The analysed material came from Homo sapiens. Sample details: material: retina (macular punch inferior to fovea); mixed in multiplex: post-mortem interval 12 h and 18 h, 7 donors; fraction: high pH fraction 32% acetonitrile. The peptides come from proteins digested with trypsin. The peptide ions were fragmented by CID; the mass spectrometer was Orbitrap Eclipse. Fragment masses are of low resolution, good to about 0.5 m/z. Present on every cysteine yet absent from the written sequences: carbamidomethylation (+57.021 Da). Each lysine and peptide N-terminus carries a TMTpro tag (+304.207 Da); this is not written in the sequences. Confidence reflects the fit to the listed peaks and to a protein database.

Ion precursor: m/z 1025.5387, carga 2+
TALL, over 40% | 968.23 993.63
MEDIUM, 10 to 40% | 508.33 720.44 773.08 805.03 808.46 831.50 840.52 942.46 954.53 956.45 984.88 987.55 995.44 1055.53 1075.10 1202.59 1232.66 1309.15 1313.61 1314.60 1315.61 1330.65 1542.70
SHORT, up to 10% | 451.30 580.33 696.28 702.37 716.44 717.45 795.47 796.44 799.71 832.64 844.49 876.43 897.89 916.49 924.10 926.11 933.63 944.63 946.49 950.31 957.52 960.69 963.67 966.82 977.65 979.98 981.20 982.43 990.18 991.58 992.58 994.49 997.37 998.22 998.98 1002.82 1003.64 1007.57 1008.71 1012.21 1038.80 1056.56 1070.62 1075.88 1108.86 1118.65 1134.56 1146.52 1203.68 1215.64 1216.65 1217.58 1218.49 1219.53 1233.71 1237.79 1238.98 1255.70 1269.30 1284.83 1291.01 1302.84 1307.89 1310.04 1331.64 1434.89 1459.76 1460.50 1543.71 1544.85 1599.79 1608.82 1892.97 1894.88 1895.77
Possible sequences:
  ACCVFIFQPN(deam)GK [98%]
Mods: deamidation on N10
Calculated mass: 2049.0673 Da
Explained intensity: 26%
Cleavages seen: 8 of 11
Protein: Tripartite motif-containing protein 2 (TRIM2, Q9C040)
Location: 596-607
Precursor neutral mass: 2049.063 Da
Residues whose order the peaks leave open: A1-C3, P9-N10
Identified fragments: 451.30 y1, 508.33 y2, 720.44 y4, 995.44 y6, 1255.70 y8, 696.28 b3, 795.47 b4, 942.46 b5, 1055.53 b6, 1202.59 b7, 1330.65 b8, 1542.70 b10, 1599.79 b11, 702.37 y4-H2O, 831.50 y5-NH3, 1313.61 b8-NH3, 796.44 b4 isotope, 832.64 y5-NH3 isotope, 1056.56 b6 isotope, 1203.68 b7 isotope, 1314.60 b8-NH3 isotope, 1331.64 b8 isotope, 1543.71 b10 isotope